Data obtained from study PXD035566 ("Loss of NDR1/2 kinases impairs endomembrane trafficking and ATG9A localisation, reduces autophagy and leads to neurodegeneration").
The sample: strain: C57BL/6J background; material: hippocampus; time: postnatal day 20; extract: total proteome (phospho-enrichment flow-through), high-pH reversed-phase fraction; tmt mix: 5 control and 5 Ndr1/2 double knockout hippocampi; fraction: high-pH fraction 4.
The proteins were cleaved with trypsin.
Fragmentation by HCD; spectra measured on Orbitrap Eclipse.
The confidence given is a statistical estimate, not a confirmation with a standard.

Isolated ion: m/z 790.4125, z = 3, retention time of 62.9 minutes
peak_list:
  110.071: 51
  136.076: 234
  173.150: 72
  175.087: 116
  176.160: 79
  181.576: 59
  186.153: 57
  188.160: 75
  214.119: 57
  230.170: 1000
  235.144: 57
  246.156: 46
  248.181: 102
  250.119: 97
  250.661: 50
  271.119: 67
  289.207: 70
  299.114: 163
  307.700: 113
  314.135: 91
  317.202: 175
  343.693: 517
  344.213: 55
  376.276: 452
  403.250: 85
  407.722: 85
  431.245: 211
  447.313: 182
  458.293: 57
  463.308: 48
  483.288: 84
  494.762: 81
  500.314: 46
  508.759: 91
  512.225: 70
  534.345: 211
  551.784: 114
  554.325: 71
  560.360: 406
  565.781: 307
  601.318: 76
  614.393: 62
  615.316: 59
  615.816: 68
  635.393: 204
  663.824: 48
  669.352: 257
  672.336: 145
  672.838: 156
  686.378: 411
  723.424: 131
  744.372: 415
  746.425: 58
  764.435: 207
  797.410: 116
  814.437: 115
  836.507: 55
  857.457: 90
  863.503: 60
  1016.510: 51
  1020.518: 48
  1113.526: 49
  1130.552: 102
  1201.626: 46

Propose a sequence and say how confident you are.
[TMT6plex]-NRADQW[Oxidation]NVNYVETSAK[TMT6plex] (strong, 90%)

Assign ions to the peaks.
m/z 230.170: tag ion
m/z 343.693: b4++
m/z 376.276: y1
m/z 686.378: b4
m/z 565.781: b7++
m/z 669.352: b4-NH3
m/z 136.076: Y immonium
m/z 534.345: y3
m/z 764.435: y5
m/z 635.393: y4
m/z 447.313: y2
m/z 672.838: b9++ isotope
m/z 672.336: b9++
m/z 797.410: b5-NH3
m/z 814.437: b5
m/z 1130.552: b7
m/z 508.759: b6++
m/z 407.722: b5++
m/z 483.288: b2-NH3
m/z 554.325: b3-NH3
m/z 615.816: b8++ isotope
m/z 863.503: y6
m/z 615.316: b8++
m/z 746.425: y5-H2O
m/z 214.119: internal NV
m/z 344.213: b1
m/z 1016.510: b6
m/z 250.661: b2++
m/z 1113.526: b7-NH3
m/z 663.824: b9-NH3++
m/z 500.314: b2

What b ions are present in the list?
b1, b2, b4, b5, b6, b7, b8 and b9.